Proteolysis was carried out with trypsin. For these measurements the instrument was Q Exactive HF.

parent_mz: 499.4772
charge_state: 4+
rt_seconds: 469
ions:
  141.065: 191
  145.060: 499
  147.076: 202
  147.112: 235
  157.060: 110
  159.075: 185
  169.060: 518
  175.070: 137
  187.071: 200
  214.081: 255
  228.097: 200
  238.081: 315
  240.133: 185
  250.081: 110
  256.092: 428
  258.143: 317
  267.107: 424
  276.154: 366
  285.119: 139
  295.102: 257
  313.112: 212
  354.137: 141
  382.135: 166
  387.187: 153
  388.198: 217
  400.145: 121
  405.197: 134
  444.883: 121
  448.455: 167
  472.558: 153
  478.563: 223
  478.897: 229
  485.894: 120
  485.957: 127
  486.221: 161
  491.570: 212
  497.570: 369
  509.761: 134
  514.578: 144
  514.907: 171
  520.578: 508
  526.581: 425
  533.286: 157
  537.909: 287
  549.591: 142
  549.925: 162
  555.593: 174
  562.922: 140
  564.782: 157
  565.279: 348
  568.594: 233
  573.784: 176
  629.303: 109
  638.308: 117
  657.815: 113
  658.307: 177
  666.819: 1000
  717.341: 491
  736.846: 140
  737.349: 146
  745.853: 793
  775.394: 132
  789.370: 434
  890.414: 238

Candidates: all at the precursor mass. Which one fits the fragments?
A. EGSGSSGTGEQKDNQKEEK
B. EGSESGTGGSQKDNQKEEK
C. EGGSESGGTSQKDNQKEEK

It is A, EGSGSSGTGEQKDNQKEEK. Count the b and y ions that match: 20 for A, 10 for B and 11 for C.

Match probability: 99%
Annotation: y1 at 147.112; y2 at 276.154; y3 at 405.197; y4 at 533.286; y6 at 775.394; y6^2 at 388.198; y7 at 890.414; y8^2 at 509.761; y9^2 at 573.784; y10^2 at 638.308; y11^2 at 666.819; y11^3 at 444.883; y12^2 at 717.341; y12^3 at 478.563; y13^2 at 745.853; y13^3 at 497.570; y14^2 at 789.370; y14^3 at 526.581; y15^3 at 555.593; b2 at 187.071; y2-H2O at 258.143; y3-H2O at 387.187; y9-H2O^2 at 564.782; y9-NH3^2 at 565.279; y10-H2O^2 at 629.303; y11-H2O^2 at 657.815; y11-NH3^2 at 658.307; y13-H2O^2 at 736.846; y13-NH3^2 at 737.349; b2-H2O at 169.060; b3-H2O at 256.092; b4-H2O at 313.112; b5-H2O at 400.145; a2 at 159.075; int. GS at 145.060; int. SS-CO at 147.076; int. SS-H2O at 157.060; int. SS at 175.070; y12^3 iso1 at 478.897